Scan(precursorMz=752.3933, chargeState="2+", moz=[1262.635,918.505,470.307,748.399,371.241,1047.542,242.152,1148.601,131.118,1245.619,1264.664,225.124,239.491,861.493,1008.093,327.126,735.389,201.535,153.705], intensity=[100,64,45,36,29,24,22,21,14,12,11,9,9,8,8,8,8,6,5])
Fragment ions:
ion	m/z
y3	371.241
y4	470.307
y6	748.399
y7	861.493
y8	918.505
y9	1047.542
y10	1148.601
y11	1262.635
b2	242.152
y11-NH3	1245.619
b2-NH3	225.124
Peptide: LQNTEGIYDVPVR
Assignment confidence: very high
PTMs: none; Elemental formula: C66H106N18O22; Monoisotopic mass: 1502.7729 Da; Matched intensity: 85%; Bonds covered: 8 of 12; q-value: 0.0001; Residues the ladder does not order: L1-Q2, Y8-D9, P11-R13

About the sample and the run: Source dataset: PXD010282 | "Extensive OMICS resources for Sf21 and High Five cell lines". The study's record names Spodoptera frugiperda and Trichoplusia ni. Sample details: strain: High Five; material: cells; extract: tryptic peptides, high pH reversed-phase prefractionated; method: MaxQuant Andromeda peak list, HCD FTMS. The proteins underwent trypsin digestion. These are deconvoluted peaks, so an ion of higher charge, the precursor included, can appear at its 1+ m/z.